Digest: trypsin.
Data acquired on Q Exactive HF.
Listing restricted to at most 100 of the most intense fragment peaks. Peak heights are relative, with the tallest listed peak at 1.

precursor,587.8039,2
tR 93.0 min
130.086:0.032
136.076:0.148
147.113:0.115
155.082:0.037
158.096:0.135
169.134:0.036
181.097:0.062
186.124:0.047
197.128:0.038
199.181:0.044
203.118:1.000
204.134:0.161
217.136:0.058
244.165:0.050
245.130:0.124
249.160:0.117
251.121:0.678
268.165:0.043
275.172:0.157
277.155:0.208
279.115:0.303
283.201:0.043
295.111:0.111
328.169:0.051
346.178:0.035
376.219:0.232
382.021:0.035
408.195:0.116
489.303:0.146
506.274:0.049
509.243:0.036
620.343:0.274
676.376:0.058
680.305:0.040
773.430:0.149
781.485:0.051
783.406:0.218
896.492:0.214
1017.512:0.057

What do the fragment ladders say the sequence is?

The 2+ precursor ion, m/z 587.8039, has neutral mass 1173.593 Da.

Series: y; read from: C-terminus; start: water plus a proton (19.018):
y1 147.113: +128.095 = K
y2 204.134: +57.021 = G
y3 275.172: +71.038 = A
y4 376.219: +101.047 = T
y5 489.303: +113.084 = L/I
y6 620.343: +131.040 = M
y7 783.406: +163.063 = Y
y8 896.492: +113.086 = L/I
From: last y ion; to: whole peptide (MH+); difference: 278.11 = a gap that may be D + Y, or F + M (this step gives no order)

That gives (278.11 Da)LYMLTAGK; these steps do not settle the rest. L = Leu or Ile.

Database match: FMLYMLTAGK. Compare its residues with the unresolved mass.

278.11 = FM (calculated 278.109)
The whole peptide comes to 1173.593 Da, against 1173.593 measured.

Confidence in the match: very strong, 99%
Assigned peaks: a2+ = 251.121 | b2+ = 279.115 | y6+ = 620.343 | y4+ = 376.219 | y7+ = 783.406 | y8+ = 896.492 | int LY = 277.155 | y2+ = 204.134 | y3+ = 275.172 | imm. Y = 136.076 | y5+ = 489.303 | int ML = 245.130 | int LY-CO = 249.160 | int MLY = 408.195 | y1+ = 147.113 | int YM = 295.111 | int ML-CO = 217.136 | int MLT-H2O = 328.169 | y2-H2O+ = 186.124 | int YMLT = 509.243 | int MLT = 346.178 | y1-NH3+ = 130.086